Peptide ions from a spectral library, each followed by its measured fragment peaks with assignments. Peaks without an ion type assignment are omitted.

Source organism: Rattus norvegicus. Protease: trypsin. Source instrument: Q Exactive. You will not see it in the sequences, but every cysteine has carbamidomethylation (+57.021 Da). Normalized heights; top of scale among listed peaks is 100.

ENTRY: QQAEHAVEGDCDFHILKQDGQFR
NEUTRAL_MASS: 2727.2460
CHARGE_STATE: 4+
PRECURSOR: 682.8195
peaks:
240.0994,44 (b2-NH3)
288.6310,100 (b5-H2O++)
297.6344,27 (b5++)
324.1497,96 (b6-H2O++)
373.6823,27 (b7-H2O++)
438.2006,28 (b8-H2O++)
439.1940,29 (b4-H2O)
507.2666,100 (y4)
552.8157,22 (y9++)
555.2643,20 (y13+++)
576.2506,28 (b5-H2O)
577.2365,44 (b5-NH3)
621.3446,38 (y10++)
622.2927,61 (y5)
648.2693,48 (b6-NH3)
678.3233,22 (p-H2O++++)
678.5595,47 (p-NH3++++)
678.8107,86 (p-NH3++++ M+1)
694.8708,45 (y11++)
747.3439,45 (b7-NH3)
750.3533,68 (y6)
752.3926,21 (y12++)
832.4005,38 (y13++)
876.3787,23 (b8-NH3)
878.4522,55 (y7)
918.4280,85 (y15++)
973.9601,26 (y16-H2O++)
974.4484,37 (y16-NH3++)
982.9510,74 (y16++)
991.5409,86 (y8)
1032.4734,32 (y17++)
1104.6221,33 (y9)
END
Conf.: high

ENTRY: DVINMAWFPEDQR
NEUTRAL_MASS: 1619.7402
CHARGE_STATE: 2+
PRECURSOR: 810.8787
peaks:
175.1204,15 (y1)
187.1077,28 (a2)
215.1016,60 (b2)
228.1339,22 (int IN)
246.0901,17 (int NM)
303.1793,100 (y2)
627.2885,19 (b6-NH3)
644.2972,88 (b6)
791.3737,74 (y6)
977.4521,53 (b8)
END
Conf.: high